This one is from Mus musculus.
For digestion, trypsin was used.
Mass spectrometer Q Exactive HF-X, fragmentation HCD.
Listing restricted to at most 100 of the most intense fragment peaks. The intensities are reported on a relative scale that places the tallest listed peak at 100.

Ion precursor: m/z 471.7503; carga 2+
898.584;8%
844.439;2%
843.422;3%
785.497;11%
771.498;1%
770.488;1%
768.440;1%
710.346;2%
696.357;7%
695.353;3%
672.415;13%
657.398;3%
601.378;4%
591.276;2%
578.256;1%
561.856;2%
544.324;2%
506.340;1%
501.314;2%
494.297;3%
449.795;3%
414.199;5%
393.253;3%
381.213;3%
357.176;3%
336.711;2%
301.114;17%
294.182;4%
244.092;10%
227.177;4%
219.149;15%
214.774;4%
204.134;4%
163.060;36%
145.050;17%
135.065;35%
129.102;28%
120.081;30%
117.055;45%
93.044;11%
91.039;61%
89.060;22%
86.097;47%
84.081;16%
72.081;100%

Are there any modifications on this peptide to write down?
No.

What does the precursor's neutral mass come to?
Computed: 941.486 Da. Method: (m/z − 1.00728) × 2.

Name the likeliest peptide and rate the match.
VFSDLSFK
ID confidence: 0.99
Other possibilities: none close

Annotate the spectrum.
{"imm. V": 72.081, "imm. K-NH3": 84.081, "imm. L/I": 86.097, "imm. F": 120.081, "y_1-H2O": 129.102, "a_2": 219.149, "y_2": 294.182, "y_3": 381.213, "y_4": 494.297, "y_6": 696.357, "y_7": 843.422}
Further peaks fit a co-eluting peptide: VGDQILLAIRGQK (3+), giving y_5 601.378, y_6 672.415, y_7 785.497, y_8 898.584